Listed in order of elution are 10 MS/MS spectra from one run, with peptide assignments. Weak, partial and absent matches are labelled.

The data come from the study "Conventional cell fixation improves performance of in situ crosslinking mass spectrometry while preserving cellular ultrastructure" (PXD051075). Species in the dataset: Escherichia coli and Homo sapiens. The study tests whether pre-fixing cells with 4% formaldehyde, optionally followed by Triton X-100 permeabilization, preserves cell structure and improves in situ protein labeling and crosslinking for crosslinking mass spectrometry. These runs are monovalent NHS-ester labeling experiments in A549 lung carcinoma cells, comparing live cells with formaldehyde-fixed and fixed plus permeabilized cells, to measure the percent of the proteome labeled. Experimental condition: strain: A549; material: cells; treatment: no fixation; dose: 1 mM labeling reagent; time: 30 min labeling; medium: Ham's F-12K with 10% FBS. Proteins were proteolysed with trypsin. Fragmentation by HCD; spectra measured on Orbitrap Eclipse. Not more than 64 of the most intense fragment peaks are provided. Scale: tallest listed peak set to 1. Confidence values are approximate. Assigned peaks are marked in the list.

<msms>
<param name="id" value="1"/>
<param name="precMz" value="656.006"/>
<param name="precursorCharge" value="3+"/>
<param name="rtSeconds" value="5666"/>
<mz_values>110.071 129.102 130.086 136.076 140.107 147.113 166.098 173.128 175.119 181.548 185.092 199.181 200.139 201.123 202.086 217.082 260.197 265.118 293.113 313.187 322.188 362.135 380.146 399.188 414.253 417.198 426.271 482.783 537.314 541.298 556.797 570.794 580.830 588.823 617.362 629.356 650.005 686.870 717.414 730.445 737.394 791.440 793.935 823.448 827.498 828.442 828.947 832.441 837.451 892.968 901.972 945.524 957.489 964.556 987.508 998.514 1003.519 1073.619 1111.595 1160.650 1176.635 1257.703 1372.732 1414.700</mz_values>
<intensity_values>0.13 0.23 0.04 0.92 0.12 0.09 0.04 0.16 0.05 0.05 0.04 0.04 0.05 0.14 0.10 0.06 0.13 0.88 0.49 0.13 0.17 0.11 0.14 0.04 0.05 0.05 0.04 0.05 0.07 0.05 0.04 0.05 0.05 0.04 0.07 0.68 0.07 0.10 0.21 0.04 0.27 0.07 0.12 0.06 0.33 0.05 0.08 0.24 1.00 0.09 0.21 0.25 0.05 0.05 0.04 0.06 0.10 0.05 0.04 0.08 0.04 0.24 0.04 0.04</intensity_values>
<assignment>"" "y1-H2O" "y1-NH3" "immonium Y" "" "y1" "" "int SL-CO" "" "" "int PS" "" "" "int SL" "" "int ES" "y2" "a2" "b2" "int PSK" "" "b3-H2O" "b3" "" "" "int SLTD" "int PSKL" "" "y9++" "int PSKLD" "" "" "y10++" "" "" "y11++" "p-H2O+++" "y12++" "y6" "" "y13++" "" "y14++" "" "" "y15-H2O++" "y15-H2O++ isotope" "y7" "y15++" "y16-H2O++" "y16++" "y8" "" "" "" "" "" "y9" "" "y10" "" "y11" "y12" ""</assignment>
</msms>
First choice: YESLTDPSKLDSGK[Propionyl]ELK - 85%
Formula: C86H140N20O32; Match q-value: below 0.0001; Order not fixed by the main ion series: S12-E15

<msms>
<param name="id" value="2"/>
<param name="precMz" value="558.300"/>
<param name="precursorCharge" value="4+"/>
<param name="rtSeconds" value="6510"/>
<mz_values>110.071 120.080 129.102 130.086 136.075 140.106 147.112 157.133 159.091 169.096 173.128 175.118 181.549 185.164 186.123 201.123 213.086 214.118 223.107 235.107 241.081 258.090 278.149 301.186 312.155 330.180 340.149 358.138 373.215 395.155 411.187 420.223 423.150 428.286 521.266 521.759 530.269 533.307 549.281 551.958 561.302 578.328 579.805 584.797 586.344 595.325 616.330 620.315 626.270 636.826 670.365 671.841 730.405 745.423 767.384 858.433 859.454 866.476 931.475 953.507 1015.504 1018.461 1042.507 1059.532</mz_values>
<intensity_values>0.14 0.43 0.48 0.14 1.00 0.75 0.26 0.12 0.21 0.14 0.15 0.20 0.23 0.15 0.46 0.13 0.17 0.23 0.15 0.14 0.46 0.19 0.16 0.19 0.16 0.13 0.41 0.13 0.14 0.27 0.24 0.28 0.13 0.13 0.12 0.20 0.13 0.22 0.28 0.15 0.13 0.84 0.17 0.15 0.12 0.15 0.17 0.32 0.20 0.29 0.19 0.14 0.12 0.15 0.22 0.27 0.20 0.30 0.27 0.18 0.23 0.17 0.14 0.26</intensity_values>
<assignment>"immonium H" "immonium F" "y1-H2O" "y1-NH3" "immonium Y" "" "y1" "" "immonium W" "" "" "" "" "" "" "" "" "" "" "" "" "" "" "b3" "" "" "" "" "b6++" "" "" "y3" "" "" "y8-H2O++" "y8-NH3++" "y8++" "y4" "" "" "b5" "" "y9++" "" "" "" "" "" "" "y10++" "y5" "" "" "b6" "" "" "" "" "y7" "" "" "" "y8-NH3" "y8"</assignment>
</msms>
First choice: KTAPYK[Propionyl]NVNVQNFHISWK - 90%
Formula: C104H156N28O27; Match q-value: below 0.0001; Order not fixed by the main ion series: K1-A3, P4-Y5, N7-V8, N12-F13, S16-W17

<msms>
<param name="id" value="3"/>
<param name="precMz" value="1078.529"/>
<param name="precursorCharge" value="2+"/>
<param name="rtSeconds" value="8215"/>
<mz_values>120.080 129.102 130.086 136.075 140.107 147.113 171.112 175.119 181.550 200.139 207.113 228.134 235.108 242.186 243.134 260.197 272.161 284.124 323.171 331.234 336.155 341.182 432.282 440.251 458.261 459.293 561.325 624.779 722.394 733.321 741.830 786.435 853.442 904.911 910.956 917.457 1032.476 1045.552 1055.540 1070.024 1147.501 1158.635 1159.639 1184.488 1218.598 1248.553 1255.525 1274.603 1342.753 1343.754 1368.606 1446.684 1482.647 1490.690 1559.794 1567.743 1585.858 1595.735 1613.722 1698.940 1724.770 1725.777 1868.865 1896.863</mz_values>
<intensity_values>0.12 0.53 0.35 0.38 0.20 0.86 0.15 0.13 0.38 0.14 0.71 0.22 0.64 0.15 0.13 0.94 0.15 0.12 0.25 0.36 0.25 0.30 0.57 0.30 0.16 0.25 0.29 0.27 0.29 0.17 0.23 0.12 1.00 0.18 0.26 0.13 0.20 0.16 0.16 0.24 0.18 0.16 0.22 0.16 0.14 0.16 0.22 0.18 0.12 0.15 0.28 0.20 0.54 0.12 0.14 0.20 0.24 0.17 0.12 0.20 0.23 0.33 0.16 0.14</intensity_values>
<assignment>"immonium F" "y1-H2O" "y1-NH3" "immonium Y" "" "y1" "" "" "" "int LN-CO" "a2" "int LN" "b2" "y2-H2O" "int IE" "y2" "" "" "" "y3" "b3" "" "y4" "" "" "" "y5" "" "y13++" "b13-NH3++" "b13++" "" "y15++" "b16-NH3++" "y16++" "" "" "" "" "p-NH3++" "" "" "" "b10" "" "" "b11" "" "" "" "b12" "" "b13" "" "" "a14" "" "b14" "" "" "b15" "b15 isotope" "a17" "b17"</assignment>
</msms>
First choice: AYTN[Deamidated]FDAERDALNIETAIK - 90%
Formula: C94H146N24O34; Order not fixed by the main ion series: A1-Y2, F5-D6, A7-D10

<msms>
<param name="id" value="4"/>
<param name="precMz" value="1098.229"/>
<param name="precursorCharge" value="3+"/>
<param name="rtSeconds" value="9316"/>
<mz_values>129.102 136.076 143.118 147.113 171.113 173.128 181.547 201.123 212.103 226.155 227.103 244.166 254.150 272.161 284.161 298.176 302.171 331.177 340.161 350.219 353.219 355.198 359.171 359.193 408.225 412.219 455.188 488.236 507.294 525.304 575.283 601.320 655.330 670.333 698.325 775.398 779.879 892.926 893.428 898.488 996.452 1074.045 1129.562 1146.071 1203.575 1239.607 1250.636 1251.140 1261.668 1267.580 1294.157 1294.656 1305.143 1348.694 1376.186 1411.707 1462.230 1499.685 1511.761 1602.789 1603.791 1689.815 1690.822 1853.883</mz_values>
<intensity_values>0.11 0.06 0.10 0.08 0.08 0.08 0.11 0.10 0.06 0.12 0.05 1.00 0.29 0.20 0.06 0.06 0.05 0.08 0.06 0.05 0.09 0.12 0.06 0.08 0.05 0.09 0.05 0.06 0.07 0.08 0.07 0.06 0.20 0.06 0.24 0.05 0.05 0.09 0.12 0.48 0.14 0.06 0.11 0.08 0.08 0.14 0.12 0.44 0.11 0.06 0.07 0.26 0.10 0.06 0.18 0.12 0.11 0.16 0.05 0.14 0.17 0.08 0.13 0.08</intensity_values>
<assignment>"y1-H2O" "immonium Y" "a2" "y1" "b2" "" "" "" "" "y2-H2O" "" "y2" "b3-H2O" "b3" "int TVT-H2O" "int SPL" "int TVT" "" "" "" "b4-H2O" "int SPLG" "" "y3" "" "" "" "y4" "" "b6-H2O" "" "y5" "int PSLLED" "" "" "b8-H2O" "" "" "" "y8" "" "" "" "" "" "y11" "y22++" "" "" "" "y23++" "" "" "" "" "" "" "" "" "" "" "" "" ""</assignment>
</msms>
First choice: GITVTAYSPLGSPDRPWAK[Propionyl]PEDPSLLEDPK - 35%

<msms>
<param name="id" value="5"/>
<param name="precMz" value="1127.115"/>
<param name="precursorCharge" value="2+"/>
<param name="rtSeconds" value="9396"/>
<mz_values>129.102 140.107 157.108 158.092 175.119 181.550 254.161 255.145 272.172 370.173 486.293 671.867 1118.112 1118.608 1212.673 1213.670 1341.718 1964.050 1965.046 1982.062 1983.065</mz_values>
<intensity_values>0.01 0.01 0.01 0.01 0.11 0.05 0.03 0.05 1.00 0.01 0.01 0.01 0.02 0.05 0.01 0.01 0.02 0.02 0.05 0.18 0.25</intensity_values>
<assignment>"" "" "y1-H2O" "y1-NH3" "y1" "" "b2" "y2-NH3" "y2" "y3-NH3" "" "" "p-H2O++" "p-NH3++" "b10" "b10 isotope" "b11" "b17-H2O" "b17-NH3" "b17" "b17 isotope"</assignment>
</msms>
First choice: RPFTK[Propionyl]NLGLEELGIELDPR - 35%

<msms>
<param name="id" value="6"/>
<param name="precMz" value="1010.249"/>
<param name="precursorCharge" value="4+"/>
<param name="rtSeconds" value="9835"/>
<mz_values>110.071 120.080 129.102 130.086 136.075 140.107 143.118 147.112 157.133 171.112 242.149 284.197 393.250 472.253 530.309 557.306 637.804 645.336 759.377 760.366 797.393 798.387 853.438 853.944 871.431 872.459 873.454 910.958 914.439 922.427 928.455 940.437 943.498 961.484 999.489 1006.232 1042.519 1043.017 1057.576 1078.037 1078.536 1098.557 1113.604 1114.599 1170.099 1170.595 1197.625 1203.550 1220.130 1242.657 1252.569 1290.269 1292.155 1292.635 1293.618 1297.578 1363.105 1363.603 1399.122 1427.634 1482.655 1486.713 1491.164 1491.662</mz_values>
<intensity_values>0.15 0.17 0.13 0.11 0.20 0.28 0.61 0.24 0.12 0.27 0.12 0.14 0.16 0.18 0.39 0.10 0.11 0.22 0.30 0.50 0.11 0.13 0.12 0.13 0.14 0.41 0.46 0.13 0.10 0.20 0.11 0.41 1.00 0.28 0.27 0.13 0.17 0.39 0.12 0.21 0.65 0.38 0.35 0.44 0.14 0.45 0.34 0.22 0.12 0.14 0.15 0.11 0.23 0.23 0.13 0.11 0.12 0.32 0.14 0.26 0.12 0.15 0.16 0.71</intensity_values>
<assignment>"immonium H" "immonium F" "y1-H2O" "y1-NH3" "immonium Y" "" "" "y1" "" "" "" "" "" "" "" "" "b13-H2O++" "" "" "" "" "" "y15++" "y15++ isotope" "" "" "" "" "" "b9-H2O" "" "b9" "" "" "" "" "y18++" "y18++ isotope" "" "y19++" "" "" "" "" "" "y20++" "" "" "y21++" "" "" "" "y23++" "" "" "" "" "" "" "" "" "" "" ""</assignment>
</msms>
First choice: LSLEGDHSTPPSAYGSVK[Carbamidomethyl]AYTNFDAERDALNIETAIK - 40%

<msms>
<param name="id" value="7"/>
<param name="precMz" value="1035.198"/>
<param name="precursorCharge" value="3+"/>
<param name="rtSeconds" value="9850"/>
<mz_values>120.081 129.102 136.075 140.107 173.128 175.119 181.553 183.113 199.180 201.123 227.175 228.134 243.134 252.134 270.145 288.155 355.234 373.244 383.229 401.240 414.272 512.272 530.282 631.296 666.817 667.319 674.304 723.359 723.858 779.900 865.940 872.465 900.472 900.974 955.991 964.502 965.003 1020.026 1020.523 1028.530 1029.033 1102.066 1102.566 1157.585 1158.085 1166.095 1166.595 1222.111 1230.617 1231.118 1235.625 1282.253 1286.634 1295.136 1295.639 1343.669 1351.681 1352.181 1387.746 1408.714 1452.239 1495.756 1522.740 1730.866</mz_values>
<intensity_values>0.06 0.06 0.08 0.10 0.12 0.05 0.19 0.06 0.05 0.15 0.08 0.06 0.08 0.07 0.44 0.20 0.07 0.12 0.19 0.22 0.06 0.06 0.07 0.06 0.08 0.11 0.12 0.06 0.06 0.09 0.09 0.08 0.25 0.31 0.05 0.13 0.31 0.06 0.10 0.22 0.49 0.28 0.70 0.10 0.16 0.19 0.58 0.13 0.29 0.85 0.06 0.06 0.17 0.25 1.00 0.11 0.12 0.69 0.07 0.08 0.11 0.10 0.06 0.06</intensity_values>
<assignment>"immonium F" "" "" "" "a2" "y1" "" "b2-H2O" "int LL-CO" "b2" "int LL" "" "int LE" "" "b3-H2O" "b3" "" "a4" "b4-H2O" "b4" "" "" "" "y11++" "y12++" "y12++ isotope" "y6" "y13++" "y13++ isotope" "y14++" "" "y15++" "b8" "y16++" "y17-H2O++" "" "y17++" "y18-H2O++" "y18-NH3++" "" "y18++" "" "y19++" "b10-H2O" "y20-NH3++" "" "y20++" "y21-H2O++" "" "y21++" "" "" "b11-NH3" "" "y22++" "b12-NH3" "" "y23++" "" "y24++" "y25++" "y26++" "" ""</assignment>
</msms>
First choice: ISSLLEEQFQQGK[Carbamidomethyl]LLAC[Carbamidomethyl]IASRPGQC[Carbamidomethyl]GR - 90%
Formula: C131H219N41O42S2; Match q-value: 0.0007; Order not fixed by the main ion series: C17-R21, P22-G26

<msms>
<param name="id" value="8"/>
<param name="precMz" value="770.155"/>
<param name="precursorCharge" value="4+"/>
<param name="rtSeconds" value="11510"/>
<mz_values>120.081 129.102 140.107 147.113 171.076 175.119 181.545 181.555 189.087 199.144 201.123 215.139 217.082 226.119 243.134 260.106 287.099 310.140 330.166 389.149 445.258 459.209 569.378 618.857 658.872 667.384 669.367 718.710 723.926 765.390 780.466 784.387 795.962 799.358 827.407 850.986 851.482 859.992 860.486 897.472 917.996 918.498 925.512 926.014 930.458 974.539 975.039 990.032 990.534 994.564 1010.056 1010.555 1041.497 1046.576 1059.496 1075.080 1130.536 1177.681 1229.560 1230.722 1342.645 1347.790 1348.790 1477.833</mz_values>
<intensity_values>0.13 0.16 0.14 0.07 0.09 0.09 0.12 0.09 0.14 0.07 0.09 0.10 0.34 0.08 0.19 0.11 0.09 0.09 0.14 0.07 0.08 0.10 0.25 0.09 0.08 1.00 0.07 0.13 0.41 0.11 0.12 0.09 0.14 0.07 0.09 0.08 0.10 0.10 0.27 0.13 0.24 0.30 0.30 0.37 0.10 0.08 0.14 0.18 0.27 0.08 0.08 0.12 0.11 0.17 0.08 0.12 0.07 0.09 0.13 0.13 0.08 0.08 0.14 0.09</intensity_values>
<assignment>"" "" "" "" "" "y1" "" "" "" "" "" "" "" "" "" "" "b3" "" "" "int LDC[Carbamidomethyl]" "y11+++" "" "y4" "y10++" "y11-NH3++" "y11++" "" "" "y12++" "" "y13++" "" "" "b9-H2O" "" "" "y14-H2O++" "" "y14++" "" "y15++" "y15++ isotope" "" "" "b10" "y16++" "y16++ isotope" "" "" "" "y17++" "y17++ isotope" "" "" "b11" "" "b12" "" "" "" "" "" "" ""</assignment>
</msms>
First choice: DGNASGTTLLEALDC[Carbamidomethyl]ILPPTRPTDK[Propionyl]PLR - 35%

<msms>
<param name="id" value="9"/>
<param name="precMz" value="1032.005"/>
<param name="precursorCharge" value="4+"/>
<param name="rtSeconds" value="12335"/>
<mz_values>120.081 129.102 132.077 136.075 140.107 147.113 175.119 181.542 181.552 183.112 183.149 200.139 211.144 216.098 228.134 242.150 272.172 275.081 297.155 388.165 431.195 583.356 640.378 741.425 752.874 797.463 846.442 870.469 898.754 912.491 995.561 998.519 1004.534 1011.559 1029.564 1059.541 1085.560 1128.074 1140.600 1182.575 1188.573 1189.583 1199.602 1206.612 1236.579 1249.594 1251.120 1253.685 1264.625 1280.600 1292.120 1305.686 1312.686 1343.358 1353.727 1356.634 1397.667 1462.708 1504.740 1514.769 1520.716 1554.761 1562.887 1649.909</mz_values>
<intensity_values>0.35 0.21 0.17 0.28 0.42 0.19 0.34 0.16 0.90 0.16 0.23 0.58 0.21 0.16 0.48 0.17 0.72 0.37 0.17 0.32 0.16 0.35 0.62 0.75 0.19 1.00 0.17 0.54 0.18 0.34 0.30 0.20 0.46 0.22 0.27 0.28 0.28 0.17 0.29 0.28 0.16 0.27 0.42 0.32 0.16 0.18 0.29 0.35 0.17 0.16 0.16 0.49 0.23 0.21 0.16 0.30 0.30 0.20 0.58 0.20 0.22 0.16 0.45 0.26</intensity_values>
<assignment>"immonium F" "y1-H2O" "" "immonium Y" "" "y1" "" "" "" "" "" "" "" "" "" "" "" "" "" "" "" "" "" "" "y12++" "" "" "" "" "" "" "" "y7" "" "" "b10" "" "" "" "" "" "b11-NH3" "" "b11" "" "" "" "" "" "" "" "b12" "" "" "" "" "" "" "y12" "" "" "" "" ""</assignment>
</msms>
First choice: KIGYNPDTVAFVPISGWNGDNMLEPSANMPWFK[Propionyl]GWK isolated at M+2 - 35%

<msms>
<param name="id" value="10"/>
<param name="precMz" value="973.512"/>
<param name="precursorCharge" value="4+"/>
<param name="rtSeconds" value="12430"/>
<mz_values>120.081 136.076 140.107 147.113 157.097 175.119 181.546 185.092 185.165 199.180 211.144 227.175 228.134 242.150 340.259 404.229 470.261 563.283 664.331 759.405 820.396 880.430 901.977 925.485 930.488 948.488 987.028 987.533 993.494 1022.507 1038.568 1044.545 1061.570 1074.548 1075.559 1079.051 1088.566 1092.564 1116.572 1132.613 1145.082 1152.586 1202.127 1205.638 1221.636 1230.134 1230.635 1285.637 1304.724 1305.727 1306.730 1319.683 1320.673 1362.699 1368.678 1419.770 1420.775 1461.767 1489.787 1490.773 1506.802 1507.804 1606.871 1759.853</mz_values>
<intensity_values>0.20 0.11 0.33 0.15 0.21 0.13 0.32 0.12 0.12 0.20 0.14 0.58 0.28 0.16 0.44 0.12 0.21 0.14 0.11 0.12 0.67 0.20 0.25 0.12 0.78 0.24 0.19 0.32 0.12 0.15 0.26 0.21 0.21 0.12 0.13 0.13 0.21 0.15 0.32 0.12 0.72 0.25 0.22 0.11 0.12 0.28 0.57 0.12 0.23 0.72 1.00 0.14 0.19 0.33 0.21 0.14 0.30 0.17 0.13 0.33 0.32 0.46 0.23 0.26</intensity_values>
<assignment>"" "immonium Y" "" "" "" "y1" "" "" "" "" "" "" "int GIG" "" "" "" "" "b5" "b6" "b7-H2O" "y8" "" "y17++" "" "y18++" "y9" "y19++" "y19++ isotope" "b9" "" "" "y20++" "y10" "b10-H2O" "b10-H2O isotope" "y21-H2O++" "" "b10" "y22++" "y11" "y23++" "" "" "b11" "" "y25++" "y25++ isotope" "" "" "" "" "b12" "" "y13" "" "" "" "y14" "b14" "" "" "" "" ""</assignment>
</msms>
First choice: GYTGK[Propionyl]TITDVINIGIGGSDLGPLMVTEALKPYSSGGPR - 80%